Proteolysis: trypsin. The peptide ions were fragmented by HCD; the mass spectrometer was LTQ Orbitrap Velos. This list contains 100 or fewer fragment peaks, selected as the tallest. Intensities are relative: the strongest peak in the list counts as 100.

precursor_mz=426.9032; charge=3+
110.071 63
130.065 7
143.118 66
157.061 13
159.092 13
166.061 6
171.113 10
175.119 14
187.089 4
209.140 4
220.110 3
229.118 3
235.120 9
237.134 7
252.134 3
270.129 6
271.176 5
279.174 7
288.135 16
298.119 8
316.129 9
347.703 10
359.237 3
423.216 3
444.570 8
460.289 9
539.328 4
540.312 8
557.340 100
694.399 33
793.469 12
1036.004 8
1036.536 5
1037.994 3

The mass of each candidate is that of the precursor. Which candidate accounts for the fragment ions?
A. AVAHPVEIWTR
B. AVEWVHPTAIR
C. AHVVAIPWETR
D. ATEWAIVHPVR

AVEWVHPTAIR, option B. Matched b and y fragment ions: 2 for A, 9 for B, 1 for C and 1 for D.

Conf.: 0.99
Ions assigned: 175.119: y1, 359.237: y3, 460.289: y4, 557.340: y5, 279.174: y5(2+), 694.399: y6, 347.703: y6(2+), 793.469: y7, 171.113: b2, 271.176: y2-NH3, 539.328: y5-H2O, 540.312: y5-NH3, 143.118: a2, 209.140: int. VH-CO, 229.118: int. VE, 235.120: int. HP, 237.134: int. VH, 288.135: int. EW-CO, 298.119: int. EW-H2O, 316.129: int. EW, 423.216: int. WVH, 110.071: imm(H), 159.092: imm(W)